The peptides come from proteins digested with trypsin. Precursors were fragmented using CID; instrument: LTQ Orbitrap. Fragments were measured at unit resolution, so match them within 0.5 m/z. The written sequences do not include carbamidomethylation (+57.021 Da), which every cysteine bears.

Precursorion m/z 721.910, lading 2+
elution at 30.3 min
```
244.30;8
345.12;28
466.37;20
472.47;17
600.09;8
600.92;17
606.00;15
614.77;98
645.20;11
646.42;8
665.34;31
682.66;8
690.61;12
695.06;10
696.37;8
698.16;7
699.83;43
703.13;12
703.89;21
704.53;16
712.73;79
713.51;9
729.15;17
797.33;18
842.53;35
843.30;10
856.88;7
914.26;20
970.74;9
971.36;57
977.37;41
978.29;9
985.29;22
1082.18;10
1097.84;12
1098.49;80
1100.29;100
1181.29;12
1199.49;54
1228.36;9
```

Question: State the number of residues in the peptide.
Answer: It has 13 residues.

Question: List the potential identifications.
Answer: LTKEELEAAITPK
Probability: 0.99

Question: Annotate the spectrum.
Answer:
| m/z | ion |
|---|---|
| 345.12 | y3 |
| 600.09 | y6 |
| 600.92 | b5 |
| 614.77 | y11(2+) |
| 665.34 | y12(2+) |
| 696.37 | b6-H2O |
| 712.73 | p-H2O(2+) |
| 729.15 | y7 |
| 842.53 | y8 |
| 914.26 | b8 |
| 971.36 | y9 |
| 985.29 | b9 |
| 1098.49 | b10 |
| 1100.29 | y10 |
| 1199.49 | b11 |
| 1228.36 | y11 |

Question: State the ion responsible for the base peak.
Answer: m/z 1100.29 is identified as y10, representing the last 10 residues (EELEAAITPK), charge 1+.